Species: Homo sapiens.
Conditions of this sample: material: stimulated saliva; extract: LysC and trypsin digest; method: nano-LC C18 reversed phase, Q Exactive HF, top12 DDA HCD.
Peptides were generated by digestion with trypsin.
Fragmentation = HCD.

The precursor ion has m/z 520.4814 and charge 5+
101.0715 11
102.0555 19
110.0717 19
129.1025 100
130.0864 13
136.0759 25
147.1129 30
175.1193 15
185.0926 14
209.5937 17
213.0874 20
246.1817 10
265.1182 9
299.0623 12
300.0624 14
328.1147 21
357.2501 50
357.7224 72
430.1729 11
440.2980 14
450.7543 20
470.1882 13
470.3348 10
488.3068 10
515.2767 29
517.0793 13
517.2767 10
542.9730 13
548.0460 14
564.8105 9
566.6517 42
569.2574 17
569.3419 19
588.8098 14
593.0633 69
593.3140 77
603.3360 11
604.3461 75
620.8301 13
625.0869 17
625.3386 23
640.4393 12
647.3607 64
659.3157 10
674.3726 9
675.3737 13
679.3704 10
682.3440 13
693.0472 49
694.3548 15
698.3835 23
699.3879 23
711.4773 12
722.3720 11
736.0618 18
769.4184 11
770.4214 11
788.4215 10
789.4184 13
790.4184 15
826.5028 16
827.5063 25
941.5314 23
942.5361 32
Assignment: TKYEHELALRQTVEADVNGLRR
Confidence: 99%
Elemental formula: C111H184N36O36 | Error: +1.2 ppm | Intensity explained: 37% | Bonds covered: 12 of 21 | Species: Homo sapiens | Observed mass: 2597.371 Da
Assigned peaks:
101.0715 11 imm(Q)
102.0555 19 imm(E)
110.0717 19 imm(H)
129.1025 100 unassigned
130.0864 13 unassigned
136.0759 25 imm(Y)
147.1129 30 unassigned
175.1193 15 y1
185.0926 14 unassigned
209.5937 17 unassigned
213.0874 20 unassigned
246.1817 10 unassigned
265.1182 9 unassigned
299.0623 12 unassigned
300.0624 14 unassigned
328.1147 21 unassigned
357.2501 50 unassigned
357.7224 72 y6(2+)
430.1729 11 internal YEH
440.2980 14 unassigned
450.7543 20 y8(2+)
470.1882 13 unassigned
470.3348 10 unassigned
488.3068 10 unassigned
515.2767 29 y9(2+)
517.0793 13 prec-17(5+)
517.2767 10 prec-17(5+)+i
542.9730 13 y14(3+)
548.0460 14 unassigned
564.8105 9 y10(2+)
566.6517 42 y15(3+)
569.2574 17 unassigned
569.3419 19 unassigned
588.8098 14 unassigned
593.0633 69 unassigned
593.3140 77 unassigned
603.3360 11 unassigned
604.3461 75 y16(3+)
620.8301 13 unassigned
625.0869 17 unassigned
625.3386 23 unassigned
640.4393 12 unassigned
647.3607 64 y17(3+)
659.3157 10 b5
674.3726 9 unassigned
675.3737 13 unassigned
679.3704 10 unassigned
682.3440 13 unassigned
693.0472 49 y18(3+)
694.3548 15 unassigned
698.3835 23 unassigned
699.3879 23 unassigned
711.4773 12 unassigned
722.3720 11 unassigned
736.0618 18 y19(3+)
769.4184 11 unassigned
770.4214 11 unassigned
788.4215 10 unassigned
789.4184 13 unassigned
790.4184 15 y20(3+)
826.5028 16 unassigned
827.5063 25 unassigned
941.5314 23 unassigned
942.5361 32 unassigned